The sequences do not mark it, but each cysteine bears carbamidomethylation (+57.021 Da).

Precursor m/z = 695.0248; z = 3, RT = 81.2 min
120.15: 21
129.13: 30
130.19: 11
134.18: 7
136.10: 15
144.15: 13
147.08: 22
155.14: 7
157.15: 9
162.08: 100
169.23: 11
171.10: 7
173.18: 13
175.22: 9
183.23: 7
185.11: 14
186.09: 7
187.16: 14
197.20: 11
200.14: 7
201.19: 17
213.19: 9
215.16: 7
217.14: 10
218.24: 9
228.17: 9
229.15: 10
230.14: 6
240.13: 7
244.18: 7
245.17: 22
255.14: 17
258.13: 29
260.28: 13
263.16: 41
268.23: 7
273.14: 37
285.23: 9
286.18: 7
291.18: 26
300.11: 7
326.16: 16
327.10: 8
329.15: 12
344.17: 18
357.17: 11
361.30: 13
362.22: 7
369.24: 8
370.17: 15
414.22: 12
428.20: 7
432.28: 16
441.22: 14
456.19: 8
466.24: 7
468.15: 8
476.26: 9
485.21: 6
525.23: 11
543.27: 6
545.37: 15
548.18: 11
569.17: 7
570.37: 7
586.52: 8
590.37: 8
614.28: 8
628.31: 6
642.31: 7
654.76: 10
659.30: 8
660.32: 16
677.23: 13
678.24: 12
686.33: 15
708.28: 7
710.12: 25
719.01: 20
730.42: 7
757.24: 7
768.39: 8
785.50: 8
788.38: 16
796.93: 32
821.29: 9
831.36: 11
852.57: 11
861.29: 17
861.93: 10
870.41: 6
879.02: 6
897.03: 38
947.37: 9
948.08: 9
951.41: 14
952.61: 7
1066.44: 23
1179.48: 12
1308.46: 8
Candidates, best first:
1. (ac)-FTAEGVQEIDYKDIATLK | 80%
Precursor neutral mass: 2082.053 Da
Peak annotations: 147.08 is y1, 260.28 is y2, 361.30 is y3, 432.28 is y4, 545.37 is y5, 660.32 is y6, 788.38 is y7, 951.41 is y8, 476.26 is y8²⁺, 1066.44 is y9, 1179.48 is y10, 590.37 is y10²⁺, 654.76 is y11²⁺, 719.01 is y12²⁺, 768.39 is y13²⁺, 796.93 is y14²⁺, 897.03 is y16²⁺, 947.37 is y17²⁺, 291.18 is b2, 548.18 is b5, 129.13 is y1-H2O, 414.22 is y4-H2O, 642.31 is y6-H2O, 757.24 is b7-H2O, 162.08 is a1, 263.16 is a2, 273.14 is b2-H2O or y5²⁺, 344.17 is b3-H2O or y3-NH3, 861.93 is b15²⁺ or y15²⁺, 120.15 is immonium F, 136.10 is immonium Y

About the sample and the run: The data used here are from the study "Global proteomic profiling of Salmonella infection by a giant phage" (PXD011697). The sample is from Salmonella phage SPN3US. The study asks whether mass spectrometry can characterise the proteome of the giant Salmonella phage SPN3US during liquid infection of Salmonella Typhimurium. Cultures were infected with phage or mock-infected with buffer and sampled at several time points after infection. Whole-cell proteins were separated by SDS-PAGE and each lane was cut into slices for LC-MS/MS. Sample details: material: cells; medium: M9CA medium with glucose. The digesting enzyme was trypsin. The instrument in this experiment was Orbitrap Fusion Lumos. Fragment tolerance: 0.5 m/z.